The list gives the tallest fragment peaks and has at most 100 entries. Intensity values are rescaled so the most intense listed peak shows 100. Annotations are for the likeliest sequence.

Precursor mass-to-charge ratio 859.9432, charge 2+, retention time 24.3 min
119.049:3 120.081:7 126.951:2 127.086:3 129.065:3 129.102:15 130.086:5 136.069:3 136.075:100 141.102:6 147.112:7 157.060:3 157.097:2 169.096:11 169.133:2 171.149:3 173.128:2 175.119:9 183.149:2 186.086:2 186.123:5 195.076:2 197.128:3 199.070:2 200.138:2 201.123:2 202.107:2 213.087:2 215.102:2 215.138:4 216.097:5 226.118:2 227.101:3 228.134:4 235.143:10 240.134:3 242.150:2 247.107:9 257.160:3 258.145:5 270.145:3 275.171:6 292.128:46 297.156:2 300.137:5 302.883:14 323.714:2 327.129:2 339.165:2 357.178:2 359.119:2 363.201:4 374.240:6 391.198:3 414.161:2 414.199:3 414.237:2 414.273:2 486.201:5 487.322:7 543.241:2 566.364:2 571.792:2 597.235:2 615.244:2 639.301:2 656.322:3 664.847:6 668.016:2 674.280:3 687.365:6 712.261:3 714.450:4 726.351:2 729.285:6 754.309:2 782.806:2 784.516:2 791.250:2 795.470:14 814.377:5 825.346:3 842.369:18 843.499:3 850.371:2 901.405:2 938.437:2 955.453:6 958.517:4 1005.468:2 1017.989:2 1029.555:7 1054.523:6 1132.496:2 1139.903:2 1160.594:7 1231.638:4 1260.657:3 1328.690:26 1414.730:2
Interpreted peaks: 147.112: y1 | 275.171: y2 | 374.240: y3 | 487.322: y4 | 714.450: y6 | 843.499: y7 | 958.517: y8 | 1029.555: y9 | 1160.594: y10 | 1231.638: y11 | 1328.690: y12 | 664.847: y12(2+) | 129.065: b2 | 292.128: b3 | 391.198: b4 | 129.102: y1-18 | 130.086: y1-17 | 257.160: y2-18 | 258.145: y2-17 | 571.792: y10-18(2+) | 363.201: a4 | 141.102: int(PA-28) | 169.096: int(PA) | 169.133: int(VP-28) | 197.128: int(VP) | 200.138: int(NI-28) | 228.134: int(NI) | 300.137: int(PAM) | 339.165: int(ENI-18) | 357.178: int(ENI) | 359.119: int(DEN) | 486.201: int(PAMAD) | 615.244: int(PAMADE) | 136.075: Imm-Y
Sequence: GAYVPAMADENIIVQK, probability 99%
Modifications: none; Molecular formula: C76H123N19O24S; Theoretical neutral mass: 1717.8709 Da; Cleavages seen: 13 of 15; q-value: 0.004; Neutral mass: 1717.872 Da; Peptide ends: one end was not made by the enzyme; Residues the ladder does not order: G1-A2, N11-I12

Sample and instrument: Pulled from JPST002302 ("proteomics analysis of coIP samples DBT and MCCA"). In terms of species, the sample is from Mus musculus. Co-immunoprecipitation proteomics from mouse hearts to examine interaction partners of BCKDH complex component DBT and of MCCA in wild type versus mitolnc-deficient mice. Specific antibody pull-downs are compared with IgG control pull-downs, with three biological replicates per group, each analysed as several runs. Recorded for this sample: genotype: wild type; treatment: anti-MCCA antibody pull-down. The protein sample was treated with trypsin for digestion. The fragmentation method was HCD, and the measurements were made on Q Exactive.